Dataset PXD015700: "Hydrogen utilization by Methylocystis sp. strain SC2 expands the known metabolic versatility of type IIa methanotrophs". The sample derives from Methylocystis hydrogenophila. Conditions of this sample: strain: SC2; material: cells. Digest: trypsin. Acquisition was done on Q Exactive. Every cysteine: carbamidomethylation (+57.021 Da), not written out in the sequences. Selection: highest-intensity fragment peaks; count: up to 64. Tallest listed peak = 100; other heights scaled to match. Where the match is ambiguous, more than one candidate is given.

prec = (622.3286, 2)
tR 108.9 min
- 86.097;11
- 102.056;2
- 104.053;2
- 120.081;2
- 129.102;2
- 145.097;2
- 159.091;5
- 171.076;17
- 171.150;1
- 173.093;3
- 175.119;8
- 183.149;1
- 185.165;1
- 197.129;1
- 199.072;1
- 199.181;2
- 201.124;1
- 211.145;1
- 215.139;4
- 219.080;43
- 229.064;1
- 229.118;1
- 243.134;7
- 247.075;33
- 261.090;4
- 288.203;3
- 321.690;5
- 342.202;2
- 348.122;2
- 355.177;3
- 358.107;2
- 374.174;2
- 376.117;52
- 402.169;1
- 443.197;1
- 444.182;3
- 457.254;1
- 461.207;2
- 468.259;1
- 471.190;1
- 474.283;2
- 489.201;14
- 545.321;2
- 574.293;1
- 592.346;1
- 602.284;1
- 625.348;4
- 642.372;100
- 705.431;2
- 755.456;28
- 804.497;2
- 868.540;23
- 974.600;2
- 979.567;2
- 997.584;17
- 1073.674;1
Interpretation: DMELLPAWLR
Probability: 99%
Modified residues: none | Elemental formula: C57H90N14O15S | Mass error: -0.3 ppm | Backbone bonds with an ion: 8 of 9 | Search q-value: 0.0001 | From protein: Chaperone protein HtpG (htpG, A0ABX6EJZ7) | Location: 360-369 | Residues whose order the peaks leave open: D1-M2
Peak assignments: {"86.097": "imm L/I", "102.056": "imm E", "104.053": "imm M", "159.091": "imm W", "175.119": "y_1", "183.149": "internal-LP-CO", "211.145": "internal-LP", "215.139": "internal-EL-CO", "219.080": "a_2", "229.064": "b_2-H2O", "243.134": "internal-EL", "247.075": "b_2", "261.090": "internal-ME", "288.203": "y_2", "321.690": "y_5 2+", "348.122": "a_3", "355.177": "internal-PAW", "358.107": "b_3-H2O", "374.174": "internal-MEL", "376.117": "b_3", "457.254": "y_3-NH3", "461.207": "a_4", "468.259": "internal-LPAW", "471.190": "b_4-H2O", "474.283": "y_3", "489.201": "b_4", "545.321": "y_4", "574.293": "a_5", "602.284": "b_5", "625.348": "y_5-NH3", "642.372": "y_5", "755.456": "y_6", "868.540": "y_7", "979.567": "y_8-H2O", "997.584": "y_8"}